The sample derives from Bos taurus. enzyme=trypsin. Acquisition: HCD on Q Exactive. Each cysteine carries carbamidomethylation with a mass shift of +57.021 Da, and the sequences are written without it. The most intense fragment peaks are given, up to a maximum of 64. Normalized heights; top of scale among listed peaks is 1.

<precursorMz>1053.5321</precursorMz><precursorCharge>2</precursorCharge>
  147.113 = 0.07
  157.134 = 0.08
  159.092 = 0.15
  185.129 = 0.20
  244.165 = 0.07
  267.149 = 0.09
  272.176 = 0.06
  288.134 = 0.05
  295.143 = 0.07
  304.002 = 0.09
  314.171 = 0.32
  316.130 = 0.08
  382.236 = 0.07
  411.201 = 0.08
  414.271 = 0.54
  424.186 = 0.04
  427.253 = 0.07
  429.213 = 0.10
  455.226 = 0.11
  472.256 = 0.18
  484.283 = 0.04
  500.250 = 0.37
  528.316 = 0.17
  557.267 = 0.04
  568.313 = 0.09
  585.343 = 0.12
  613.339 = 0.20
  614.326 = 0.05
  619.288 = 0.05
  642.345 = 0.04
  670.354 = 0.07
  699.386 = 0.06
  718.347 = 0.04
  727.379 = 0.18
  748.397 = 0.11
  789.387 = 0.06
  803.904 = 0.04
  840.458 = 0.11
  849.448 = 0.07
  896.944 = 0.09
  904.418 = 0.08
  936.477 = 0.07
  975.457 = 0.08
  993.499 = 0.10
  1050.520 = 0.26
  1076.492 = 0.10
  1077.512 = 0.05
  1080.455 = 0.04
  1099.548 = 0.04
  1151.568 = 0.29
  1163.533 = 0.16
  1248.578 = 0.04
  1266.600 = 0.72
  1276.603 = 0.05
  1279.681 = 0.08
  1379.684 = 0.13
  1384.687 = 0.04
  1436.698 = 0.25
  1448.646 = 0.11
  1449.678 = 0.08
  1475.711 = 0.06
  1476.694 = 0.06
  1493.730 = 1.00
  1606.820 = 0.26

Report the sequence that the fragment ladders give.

At charge 2+, a precursor m/z of 1053.5321 gives a neutral mass of 2105.050 Da.

y-ion series, C-terminus onward, starting at 19.018 (water plus a proton):
y1 147.113: +128.095 = K
y? 414.271: +267.158 = residues not identified by this step
y? 528.316: +114.045 = N
y? 748.397: +220.081 = a gap, perhaps G + Y
y? 849.448: +101.051 = T
y? 936.477: +87.029 = S
y? 993.499: +57.022 = G
y? 1050.520: +57.021 = G
y? 1151.568: +101.048 = T
y? 1266.600: +115.032 = D
y? 1379.684: +113.084 = L/I
y? 1436.698: +57.014 = G
y? 1493.730: +57.032 = G
y? 1606.820: +113.090 = L/I
Gap from the last y ion to MH+: 499.24 = residues not identified by this step

b series (read from the N-terminus; start 1.007, a proton):
b2 185.129: +184.122 = a gap, perhaps A + L/I
b3 314.171: +129.042 = E
b4 500.250: +186.079 = W
b5 613.339: +113.089 = L/I
b6 670.354: +57.015 = G
b7 727.379: +57.025 = G
b8 840.458: +113.079 = L/I

Reading, N- to C-terminus: <gap 184.122>EWLGGLDTGGST<gap 220.081>N<gap 267.158>K (unresolved stretches are given as masses). Any L could be I.

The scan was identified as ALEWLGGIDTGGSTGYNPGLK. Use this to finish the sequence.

184.122: AL, 184.121 by calculation
220.081: GY, 220.085 by calculation
267.158: PGL, 267.158 by calculation
Calculated mass 2105.043 Da; observed 2105.050 Da.

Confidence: 98%
Matched peaks: 147.113 -> y1, 414.271 -> y4, 528.316 -> y5, 748.397 -> y7, 849.448 -> y8, 936.477 -> y9, 993.499 -> y10, 1050.520 -> y11, 1151.568 -> y12, 1266.600 -> y13, 1379.684 -> y14, 1436.698 -> y15, 1493.730 -> y16, 1606.820 -> y17, 803.904 -> y17(2+), 896.944 -> y18(2+), 185.129 -> b2, 314.171 -> b3, 500.250 -> b4, 613.339 -> b5, 670.354 -> b6, 727.379 -> b7, 840.458 -> b8, 1248.578 -> y13-H2O, 1475.711 -> y16-H2O, 1476.694 -> y16-NH3, 157.134 -> a2, 472.256 -> a4, 585.343 -> a5, 699.386 -> a7, 288.134 -> int(EW-CO), 316.130 -> int(EW), 411.201 -> int(LEW-H2O), 429.213 -> int(LEW), 159.092 -> imm W